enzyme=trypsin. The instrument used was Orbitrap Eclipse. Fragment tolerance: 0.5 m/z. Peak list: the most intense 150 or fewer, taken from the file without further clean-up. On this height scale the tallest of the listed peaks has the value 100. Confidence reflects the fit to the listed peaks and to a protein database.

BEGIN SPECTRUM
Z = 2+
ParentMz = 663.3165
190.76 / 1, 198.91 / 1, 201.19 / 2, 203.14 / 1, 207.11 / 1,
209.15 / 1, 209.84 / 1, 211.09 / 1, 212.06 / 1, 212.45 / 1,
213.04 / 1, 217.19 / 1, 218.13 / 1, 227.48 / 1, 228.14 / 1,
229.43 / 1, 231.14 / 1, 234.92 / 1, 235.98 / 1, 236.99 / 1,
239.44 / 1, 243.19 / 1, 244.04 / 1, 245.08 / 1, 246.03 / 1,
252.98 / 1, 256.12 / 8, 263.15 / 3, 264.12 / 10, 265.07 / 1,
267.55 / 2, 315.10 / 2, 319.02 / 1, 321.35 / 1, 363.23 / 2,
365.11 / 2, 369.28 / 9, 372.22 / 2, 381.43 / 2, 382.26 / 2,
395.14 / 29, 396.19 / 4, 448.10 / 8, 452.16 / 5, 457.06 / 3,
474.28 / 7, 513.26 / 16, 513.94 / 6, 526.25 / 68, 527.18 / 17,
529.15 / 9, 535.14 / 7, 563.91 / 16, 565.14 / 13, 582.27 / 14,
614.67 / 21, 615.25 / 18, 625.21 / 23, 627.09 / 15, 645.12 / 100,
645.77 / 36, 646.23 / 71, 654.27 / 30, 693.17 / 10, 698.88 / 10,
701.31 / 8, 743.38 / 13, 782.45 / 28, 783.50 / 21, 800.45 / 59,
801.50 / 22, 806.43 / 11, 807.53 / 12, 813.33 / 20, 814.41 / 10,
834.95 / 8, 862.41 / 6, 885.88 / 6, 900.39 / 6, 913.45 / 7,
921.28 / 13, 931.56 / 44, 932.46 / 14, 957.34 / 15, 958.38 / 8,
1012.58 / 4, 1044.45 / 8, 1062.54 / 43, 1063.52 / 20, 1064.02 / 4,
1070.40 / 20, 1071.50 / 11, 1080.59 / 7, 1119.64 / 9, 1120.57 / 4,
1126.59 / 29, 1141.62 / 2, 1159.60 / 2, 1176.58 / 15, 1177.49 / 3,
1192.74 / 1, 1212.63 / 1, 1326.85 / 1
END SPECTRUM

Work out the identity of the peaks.
mz,ion
207.11,y2
264.12,y3
395.14,y4
526.25,y5
625.21,y6
813.33,y8
900.39,y9
957.34,y10
1070.40,y11
1141.62,y12
256.12,b3
369.28,b4
513.26,b6
701.31,b8
800.45,b9
931.56,b10
1062.54,b11
1119.64,b12
1176.58,b13
582.27,b7-H2O
782.45,b9-H2O
913.45,b10-H2O
1044.45,b11-H2O
654.27,parent-H2O++
396.19,y4 isotope
527.18,y5 isotope
801.50,b9 isotope
814.41,y8 isotope
932.46,b10 isotope
958.38,y10 isotope
1063.52,b11 isotope
1071.50,y11 isotope
1120.57,b12 isotope
1177.49,b13 isotope

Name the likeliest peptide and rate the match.
1. ALALGSSTVMMGGM [0.99]

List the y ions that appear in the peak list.
y2, y3, y4, y5, y6, y8, y9, y10, y11 and y12.